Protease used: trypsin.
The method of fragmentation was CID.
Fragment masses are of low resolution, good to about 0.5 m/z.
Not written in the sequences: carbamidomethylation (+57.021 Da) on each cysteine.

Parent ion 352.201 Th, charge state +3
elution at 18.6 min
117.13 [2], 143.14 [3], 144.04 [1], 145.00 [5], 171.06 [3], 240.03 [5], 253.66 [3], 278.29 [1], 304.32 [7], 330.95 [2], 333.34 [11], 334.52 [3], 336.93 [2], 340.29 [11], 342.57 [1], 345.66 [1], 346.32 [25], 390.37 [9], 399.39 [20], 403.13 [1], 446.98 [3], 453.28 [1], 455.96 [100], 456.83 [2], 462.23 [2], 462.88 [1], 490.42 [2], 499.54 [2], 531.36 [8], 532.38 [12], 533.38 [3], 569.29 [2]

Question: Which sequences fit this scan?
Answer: GSIEHGLKTL
ID confidence: 99%

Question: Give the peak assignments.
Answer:
a2 117.13
b2 145.00
b5-H2O++ 253.66
y8+++ 304.32
y9+++ 333.34
p-H2O+++ 346.32
y7-H2O++ 390.37
y7++ 399.39
y8++ 455.96
b9++ 462.23
y5 531.36

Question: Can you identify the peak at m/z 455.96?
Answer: m/z 455.96 is identified as y8++, representing the last 8 residues (IEHGLKTL), charge 2+.

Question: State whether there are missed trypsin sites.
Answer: The sequence shows 1: after K8.

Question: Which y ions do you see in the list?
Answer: y5, y7, y8 and y9.

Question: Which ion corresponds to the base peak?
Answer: It is y8++ at m/z 455.96: the last 8 residues (IEHGLKTL), charge 2+.